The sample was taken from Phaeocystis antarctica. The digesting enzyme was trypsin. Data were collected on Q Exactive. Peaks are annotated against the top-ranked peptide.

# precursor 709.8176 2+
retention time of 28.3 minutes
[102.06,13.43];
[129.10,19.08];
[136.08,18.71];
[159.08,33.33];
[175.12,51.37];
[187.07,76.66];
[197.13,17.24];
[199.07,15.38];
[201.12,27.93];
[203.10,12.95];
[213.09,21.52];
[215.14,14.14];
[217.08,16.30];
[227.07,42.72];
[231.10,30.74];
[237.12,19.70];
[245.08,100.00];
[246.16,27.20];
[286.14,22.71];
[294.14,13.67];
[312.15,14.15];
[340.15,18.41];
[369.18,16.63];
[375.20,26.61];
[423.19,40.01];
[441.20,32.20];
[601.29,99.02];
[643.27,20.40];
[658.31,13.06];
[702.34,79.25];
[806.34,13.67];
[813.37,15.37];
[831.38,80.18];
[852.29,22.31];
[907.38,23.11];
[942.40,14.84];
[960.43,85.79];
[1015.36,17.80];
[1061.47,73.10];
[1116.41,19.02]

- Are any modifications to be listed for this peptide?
  Negative.

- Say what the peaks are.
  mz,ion
175.12,y1 +R
375.20,y3 +AE
601.29,y5 +PE
702.34,y6 +T
831.38,y7 +E
960.43,y8 +E
1061.47,y9 +T
245.08,b2 +ED
813.37,y7-H2O
227.07,b2-H2O
340.15,b3-H2O
441.20,b4-H2O
102.06,a1
217.08,a2
197.13,internal-LT-H2O
203.10,internal-TE-CO
213.09,internal-TE-H2O
215.14,internal-LT
231.10,internal-TE

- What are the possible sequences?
  - EDLTEETPEAER (secure)